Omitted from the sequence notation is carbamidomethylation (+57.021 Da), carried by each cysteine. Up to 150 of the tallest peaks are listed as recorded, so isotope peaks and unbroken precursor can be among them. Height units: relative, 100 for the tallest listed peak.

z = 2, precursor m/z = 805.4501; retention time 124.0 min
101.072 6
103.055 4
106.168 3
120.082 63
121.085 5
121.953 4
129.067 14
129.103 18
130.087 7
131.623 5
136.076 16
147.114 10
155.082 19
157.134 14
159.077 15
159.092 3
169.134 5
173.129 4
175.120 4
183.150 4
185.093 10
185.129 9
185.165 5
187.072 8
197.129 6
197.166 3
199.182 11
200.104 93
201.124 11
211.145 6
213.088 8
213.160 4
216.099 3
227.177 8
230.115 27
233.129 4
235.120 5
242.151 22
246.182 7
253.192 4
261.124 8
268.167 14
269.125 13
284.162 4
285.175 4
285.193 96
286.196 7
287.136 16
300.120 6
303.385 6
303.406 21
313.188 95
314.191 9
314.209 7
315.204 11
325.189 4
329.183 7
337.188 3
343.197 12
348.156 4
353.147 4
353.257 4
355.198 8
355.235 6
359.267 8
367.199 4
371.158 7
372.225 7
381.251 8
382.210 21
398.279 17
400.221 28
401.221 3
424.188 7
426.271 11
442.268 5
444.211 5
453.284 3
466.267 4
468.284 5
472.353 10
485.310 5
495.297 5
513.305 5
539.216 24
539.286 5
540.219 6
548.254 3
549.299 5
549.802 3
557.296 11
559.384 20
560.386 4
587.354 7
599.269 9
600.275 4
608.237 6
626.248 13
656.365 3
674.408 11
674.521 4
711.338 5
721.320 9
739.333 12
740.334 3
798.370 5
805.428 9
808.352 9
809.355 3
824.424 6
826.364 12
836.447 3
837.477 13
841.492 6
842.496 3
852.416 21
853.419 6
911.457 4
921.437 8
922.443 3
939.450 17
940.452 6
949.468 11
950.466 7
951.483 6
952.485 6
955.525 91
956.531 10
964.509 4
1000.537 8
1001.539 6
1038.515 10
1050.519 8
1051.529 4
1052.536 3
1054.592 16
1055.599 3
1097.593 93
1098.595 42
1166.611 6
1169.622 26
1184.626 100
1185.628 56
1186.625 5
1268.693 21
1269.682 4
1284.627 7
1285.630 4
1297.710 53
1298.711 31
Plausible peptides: {"AGAIISPYYDSLLVK": 0.99}
Elemental formula: C76H120N16O22
Theoretical neutral mass: 1608.8763 Da
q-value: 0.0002
Protein's organism: Drosophila melanogaster
Neutral mass: 1608.886 Da
Peptide ends: one end was not made by the enzyme
Residues the ladder does not order: A1-G2
Fragment matches: a(2) 101.072; b(2) 129.067; y(1)-18 129.103; y(1)-17 130.087; Y immonium 136.076; y(1) 147.114; b(3) 200.104; int. GAI 242.151; y(2) 246.182; a(4) 285.193; a(4) 13C 286.196; b(4) 313.188; b(4) 13C 314.191; int. IIS 314.209; int. SPY 348.156; int. GAII 355.235; y(3) 359.267; a(5) 398.279; int. PYY 424.188; b(5) 426.271; y(4) 472.353; a(6) 485.310; b(6)-18 495.297; b(6) 513.305; int. PYYD 539.216; int. PYYD 13C 540.219; y(9)^2 549.299; y(9)^2 13C 549.802; y(5) 559.384; y(5) 13C 560.386; int. PYYDS 626.248; y(6) 674.408; int. PYYDSL 739.333; int. PYYDSL 13C 740.334; y(7) 837.477; y(8) 1000.537; y(8) 13C 1001.539; y(9) 1097.593; y(9) 13C 1098.595; y(10)-18 1166.611; y(10) 1184.626; y(10) 13C 1185.628; y(10) 13C2 1186.625; y(11) 1297.710; y(11) 13C 1298.711

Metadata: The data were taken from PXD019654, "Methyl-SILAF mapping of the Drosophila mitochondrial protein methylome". Source species: Drosophila melanogaster. The digesting enzyme was trypsin. Fragmentation by HCD.